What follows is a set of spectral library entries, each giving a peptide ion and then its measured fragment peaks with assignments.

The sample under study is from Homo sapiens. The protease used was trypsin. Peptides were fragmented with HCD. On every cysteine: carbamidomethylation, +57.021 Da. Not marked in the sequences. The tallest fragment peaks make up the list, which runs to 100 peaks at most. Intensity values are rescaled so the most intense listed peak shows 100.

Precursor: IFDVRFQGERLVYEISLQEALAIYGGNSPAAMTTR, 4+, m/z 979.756
314.144	4	?
325.187	4	?
329.144	5	internal QEA
342.201	12	?
355.198	9	?
374.193	5	y7^2
377.214	12	y3
413.237	13	?
440.284	5	?
468.279	11	?
483.220	5	?
484.245	4	?
499.285	10	?
508.254	9	y4
579.295	8	y5
586.314	5	?
605.279	4	?
612.309	5	?
614.313	17	?
645.673	11	?
655.339	12	?
683.369	10	?
730.900	4	b12^2
732.059	5	b18^3
732.733	4	?
736.430	10	?
746.368	10	?
747.382	47	y7
749.380	4	?
754.403	5	?
757.892	4	?
767.864	17	?
768.354	11	?
775.075	19	b19^3
799.086	14	?
799.409	5	?
817.386	9	y8-NH3
834.419	21	y8
849.514	4	?
870.433	4	?
877.456	11	?
898.468	4	?
917.445	5	y18-NH3^2
933.500	35	b15^2
948.452	13	y9
949.474	4	?
953.471	9	?
968.002	19	b16-H2O^2
968.518	17	b16-NH3^2
970.481	8	?
972.457	4	?
977.014	32	b16^2
988.455	8	y10-NH3
1003.484	10	?
1005.473	36	y10
1024.556	4	b17-H2O^2
1025.037	4	b17-NH3^2
1031.525	8	?
1033.562	31	b17^2
1044.495	9	y11-H2O
1045.473	12	y11-NH3
1052.531	10	?
1057.548	4	?
1060.541	5	?
1062.497	100	y11
1064.519	17	?
1066.560	4	?
1092.685	26	?
1097.583	24	b18^2
1116.577	7	?
1117.615	5	?
1138.599	4	?
1162.099	17	b19^2
1188.628	5	b20-H2O^2
1197.631	52	b20^2
1199.108	14	?
1205.772	17	?
1206.759	4	?
1208.556	13	y12-NH3
1214.617	4	?
1225.568	73	y12
1254.181	17	b21^2
1254.657	17	?
1276.185	4	?
1276.669	5	?
1289.695	53	b22^2
1333.224	4	?
1338.643	20	y13
1346.225	21	b23^2
1409.683	15	y14
1418.857	10	?
1421.679	4	?
1427.731	5	?
1428.762	9	?
1441.792	5	?
1489.799	4	?
1490.828	19	?
1514.774	11	?
1534.723	11	?
1535.692	11	?
Confidence: confident, 99%